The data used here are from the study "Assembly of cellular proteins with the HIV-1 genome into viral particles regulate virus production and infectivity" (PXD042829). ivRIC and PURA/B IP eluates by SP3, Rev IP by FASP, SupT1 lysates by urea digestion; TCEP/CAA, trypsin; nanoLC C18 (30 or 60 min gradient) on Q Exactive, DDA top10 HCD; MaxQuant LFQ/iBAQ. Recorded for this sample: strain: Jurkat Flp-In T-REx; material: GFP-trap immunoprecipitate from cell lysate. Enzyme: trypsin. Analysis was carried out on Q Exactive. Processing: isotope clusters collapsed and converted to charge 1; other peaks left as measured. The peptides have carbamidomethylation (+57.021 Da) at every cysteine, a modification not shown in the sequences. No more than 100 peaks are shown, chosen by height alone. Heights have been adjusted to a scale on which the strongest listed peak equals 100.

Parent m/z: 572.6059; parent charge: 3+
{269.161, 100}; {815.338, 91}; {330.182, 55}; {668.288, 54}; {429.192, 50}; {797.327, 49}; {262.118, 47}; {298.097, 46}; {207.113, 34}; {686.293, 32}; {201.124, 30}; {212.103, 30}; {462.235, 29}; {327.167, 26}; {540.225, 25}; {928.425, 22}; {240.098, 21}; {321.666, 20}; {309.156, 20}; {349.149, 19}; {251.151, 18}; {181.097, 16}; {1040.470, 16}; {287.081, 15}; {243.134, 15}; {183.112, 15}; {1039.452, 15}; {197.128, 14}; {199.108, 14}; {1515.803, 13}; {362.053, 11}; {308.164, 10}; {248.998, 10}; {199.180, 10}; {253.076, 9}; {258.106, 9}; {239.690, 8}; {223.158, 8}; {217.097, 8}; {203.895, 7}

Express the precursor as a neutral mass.
Evaluating 3 × (m/z − 1.00728) gives 1714.796 Da.

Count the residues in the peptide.
Residue count: 14.

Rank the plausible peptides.
LSFNPTQLEEQCHI 99%

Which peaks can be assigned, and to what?
mz,ion
269.16,y(2)
815.34,y(6)
330.18,b(3)-H2O
668.29,y(5)-H2O
429.19,y(3)
797.33,y(6)-H2O
262.12,FN internal
298.10,CH internal
686.29,y(5)
201.12,b(2)
212.10,NP internal
462.24,b(4)
327.17,PTQ internal
540.23,y(4)-NH3
928.43,y(7)
240.10,EQ-H2O internal
309.16,PTQ-H2O internal
349.15,SFN internal
251.15,y(2)-H2O
181.10,PT-H2O internal
243.13,LE internal
183.11,b(2)-H2O
1039.45,y(8)-NH3
199.11,PT internal
258.11,EQ internal

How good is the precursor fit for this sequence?
m/z calculated: 572.6068. Resulting error: -1.5 ppm.

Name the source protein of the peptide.
Beta-lactoglobulin (LGB, P02754, Bos taurus), residues 165 to 178.